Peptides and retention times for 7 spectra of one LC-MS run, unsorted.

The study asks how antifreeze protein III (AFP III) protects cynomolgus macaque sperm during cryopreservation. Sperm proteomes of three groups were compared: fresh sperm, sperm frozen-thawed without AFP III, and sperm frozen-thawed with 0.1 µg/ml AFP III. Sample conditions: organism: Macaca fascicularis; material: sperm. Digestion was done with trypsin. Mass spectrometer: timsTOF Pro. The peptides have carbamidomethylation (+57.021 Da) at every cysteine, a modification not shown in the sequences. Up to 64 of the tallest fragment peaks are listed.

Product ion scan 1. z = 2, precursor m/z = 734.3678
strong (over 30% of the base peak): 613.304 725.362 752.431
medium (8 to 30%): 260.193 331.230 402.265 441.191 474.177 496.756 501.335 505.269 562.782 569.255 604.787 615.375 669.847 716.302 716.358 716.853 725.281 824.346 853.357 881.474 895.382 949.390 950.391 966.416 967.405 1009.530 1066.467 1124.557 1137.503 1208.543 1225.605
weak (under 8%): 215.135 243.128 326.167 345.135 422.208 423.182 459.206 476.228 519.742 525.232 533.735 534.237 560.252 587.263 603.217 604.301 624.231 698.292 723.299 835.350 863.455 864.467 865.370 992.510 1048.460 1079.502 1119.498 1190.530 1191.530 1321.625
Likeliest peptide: EITDQEHNVAALK (99%)
Marked peaks: 215.135 (a2) | 243.128 (b2) | 260.193 (y2) | 326.167 (b3-H2O) | 331.230 (y3) | 345.135 (int(TDQ)) | 402.265 (y4) | 422.208 (int(HNVA)) | 441.191 (b4-H2O) | 459.206 (b4) | 474.177 (int(TDQE)) | 496.756 (y9-NH3(2+)) | 501.335 (y5) | 505.269 (y9(2+)) | 533.735 (b9(2+)) | 534.237 (b9(2+) M+1) | 560.252 (b10-H2O(2+)) | 562.782 (y10(2+)) | 569.255 (b10(2+)) | 587.263 (b5) | 604.301 (y11-H2O(2+)) | 604.787 (y11-NH3(2+)) | 613.304 (y11(2+)) | 615.375 (y6) | 669.847 (y12(2+)) | 698.292 (b6-H2O) | 716.302 (b6) | 725.362 (p-H2O(2+)) | 752.431 (y7) | 835.350 (b7-H2O) | 853.357 (b7) | 863.455 (y8-H2O) | 881.474 (y8) | 949.390 (b8-H2O) | 950.391 (b8-H2O M+1) | 967.405 (b8) | 992.510 (y9-NH3) | 1009.530 (y9) | 1048.460 (b9-H2O) | 1066.467 (b9) | 1119.498 (b10-H2O) | 1124.557 (y10) | 1137.503 (b10) | 1190.530 (b11-H2O) | 1191.530 (b11-H2O M+1) | 1208.543 (b11) | 1225.605 (y11) | 1321.625 (b12)
RT (min): 14.1

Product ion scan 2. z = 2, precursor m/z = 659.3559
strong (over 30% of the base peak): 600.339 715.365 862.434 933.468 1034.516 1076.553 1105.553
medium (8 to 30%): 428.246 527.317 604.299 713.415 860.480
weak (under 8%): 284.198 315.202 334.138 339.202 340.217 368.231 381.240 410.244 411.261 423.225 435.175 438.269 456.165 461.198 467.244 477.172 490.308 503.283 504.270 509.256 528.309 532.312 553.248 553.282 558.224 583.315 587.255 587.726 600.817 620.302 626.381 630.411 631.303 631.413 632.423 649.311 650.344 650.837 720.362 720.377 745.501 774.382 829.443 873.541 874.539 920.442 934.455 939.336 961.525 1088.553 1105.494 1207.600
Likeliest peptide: VLATAFDPTLGGR (99%)
Marked peaks: 284.198 (b3) | 334.138 (int(AFD)) | 438.269 (b5-H2O) | 461.198 (int(FDPT)) | 467.244 (y9(2+)) | 503.283 (y5) | 509.256 (y10-NH3(2+)) | 553.282 (y11(2+)) | 583.315 (y6-NH3) | 600.339 (y6) | 600.817 (y12-H2O(2+)) | 650.344 (p-H2O(2+)) | 650.837 (p-NH3(2+)) | 715.365 (y7) | 862.434 (y8) | 933.468 (y9) | 1034.516 (y10) | 1105.553 (y11)
RT (min): 41.9

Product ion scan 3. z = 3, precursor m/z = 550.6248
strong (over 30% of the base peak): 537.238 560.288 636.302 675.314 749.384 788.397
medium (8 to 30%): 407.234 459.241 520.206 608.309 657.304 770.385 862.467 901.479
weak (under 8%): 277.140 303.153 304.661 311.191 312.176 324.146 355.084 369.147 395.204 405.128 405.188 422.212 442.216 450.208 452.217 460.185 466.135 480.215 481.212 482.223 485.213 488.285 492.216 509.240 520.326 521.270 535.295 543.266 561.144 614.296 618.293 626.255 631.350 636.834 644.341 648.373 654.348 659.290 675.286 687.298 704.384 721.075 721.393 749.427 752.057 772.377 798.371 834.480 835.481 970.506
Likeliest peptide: DVQHGVLLLDTFHR (99%)
Marked peaks: 312.176 (y2) | 407.234 (int(HGVL)) | 422.212 (int(VQHG)) | 442.216 (y3-NH3) | 452.217 (a4) | 459.241 (y3) | 480.215 (b4) | 488.285 (b9(2+)) | 509.240 (a5) | 520.206 (b5-NH3) | 537.238 (b5) | 543.266 (y4-NH3) | 560.288 (y4) | 608.309 (a6) | 618.293 (b6-H2O) | 636.302 (b6) | 657.304 (y5-H2O) | 675.314 (y5) | 721.393 (a7) | 749.384 (b7) | 770.385 (y6-H2O) | 788.397 (y6) | 834.480 (a8) | 862.467 (b8) | 901.479 (y7)
RT (min): 42.8

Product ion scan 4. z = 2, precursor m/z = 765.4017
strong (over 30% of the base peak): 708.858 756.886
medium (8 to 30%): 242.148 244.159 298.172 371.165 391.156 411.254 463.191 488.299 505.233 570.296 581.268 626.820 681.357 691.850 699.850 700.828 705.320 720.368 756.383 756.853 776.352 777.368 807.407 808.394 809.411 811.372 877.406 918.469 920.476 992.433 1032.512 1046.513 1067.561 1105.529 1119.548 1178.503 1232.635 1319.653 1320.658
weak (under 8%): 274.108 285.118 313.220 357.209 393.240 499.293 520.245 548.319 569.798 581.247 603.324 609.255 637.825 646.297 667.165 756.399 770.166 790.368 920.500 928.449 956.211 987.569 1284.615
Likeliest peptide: LPSLSNSEVDLEVK (99%)
Marked peaks: 298.172 (b3) | 357.209 (y3-H2O) | 393.240 (b4-H2O) | 411.254 (b4) | 488.299 (y4) | 603.324 (y5) | 681.357 (b7-H2O) | 699.850 (y13-H2O(2+)) | 708.858 (y13(2+)) | 756.399 (p-H2O(2+)) | 756.886 (p-NH3(2+)) | 811.372 (b8-NH3) | 918.469 (y8) | 1032.512 (y9) | 1119.548 (y10) | 1232.635 (y11) | 1284.615 (b12) | 1319.653 (y12) | 1320.658 (y12 M+1)
RT (min): 45.1

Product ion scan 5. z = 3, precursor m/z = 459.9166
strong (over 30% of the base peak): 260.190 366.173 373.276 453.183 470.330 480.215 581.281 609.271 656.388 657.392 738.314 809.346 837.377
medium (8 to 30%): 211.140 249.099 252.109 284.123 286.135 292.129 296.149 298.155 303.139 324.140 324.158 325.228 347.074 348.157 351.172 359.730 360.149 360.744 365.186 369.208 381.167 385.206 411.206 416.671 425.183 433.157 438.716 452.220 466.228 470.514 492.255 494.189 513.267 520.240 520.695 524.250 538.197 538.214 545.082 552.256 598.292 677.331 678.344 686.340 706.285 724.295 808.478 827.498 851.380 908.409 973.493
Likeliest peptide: VEHWGLDAPLLK (99%)
Marked peaks: 260.190 (y2) | 284.123 (int(DAP)) | 286.135 (int(GLD)) | 366.173 (b3) | 373.276 (y3) | 453.183 (int(EHW)) | 470.330 (y4) | 609.271 (b5) | 656.388 (y6) | 808.478 (y8-H2O) | 837.377 (b7) | 908.409 (b8)
RT (min): 44.3

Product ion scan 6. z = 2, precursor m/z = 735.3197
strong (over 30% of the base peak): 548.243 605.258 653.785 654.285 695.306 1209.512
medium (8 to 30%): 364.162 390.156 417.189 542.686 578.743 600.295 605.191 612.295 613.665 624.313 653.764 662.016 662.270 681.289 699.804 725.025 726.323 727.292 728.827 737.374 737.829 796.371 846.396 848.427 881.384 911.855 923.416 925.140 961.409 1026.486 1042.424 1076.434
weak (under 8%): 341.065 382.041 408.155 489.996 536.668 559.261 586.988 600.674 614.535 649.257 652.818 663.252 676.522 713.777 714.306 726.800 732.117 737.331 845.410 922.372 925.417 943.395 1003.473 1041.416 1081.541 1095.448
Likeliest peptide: YPPACWFPSCGK (90%)
Marked peaks: 364.162 (y3) | 548.243 (y5) | 605.258 (y10(2+)) | 653.785 (y11(2+)) | 654.285 (y11(2+) M+1) | 662.270 (int(PACWF)) | 695.306 (y6) | 726.323 (p-H2O(2+)) | 726.800 (p-NH3(2+)) | 881.384 (y7) | 922.372 (b7) | 1041.416 (y8) | 1095.448 (y9-NH3) | 1209.512 (y10)
RT (min): 40.2

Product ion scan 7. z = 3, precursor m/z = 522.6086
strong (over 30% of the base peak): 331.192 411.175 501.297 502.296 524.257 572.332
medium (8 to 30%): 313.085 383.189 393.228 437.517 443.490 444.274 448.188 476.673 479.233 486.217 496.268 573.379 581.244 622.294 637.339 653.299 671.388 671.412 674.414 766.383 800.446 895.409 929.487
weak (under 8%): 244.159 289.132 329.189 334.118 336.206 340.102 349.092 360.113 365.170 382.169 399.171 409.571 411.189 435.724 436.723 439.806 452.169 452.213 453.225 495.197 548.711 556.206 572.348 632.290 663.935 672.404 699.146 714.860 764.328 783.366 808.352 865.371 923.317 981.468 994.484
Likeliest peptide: LCHILEEVAGISPK (99%)
Marked peaks: 244.159 (y2) | 331.192 (y3) | 336.206 (y7(2+)) | 383.189 (a3) | 411.175 (b3) | 444.274 (y4) | 496.268 (a4) | 501.297 (y5) | 524.257 (b4) | 572.348 (y6) | 637.339 (b5) | 671.412 (y7) | 766.383 (b6) | 800.446 (y8) | 895.409 (b7) | 929.487 (y9) | 994.484 (b8)
RT (min): 44.2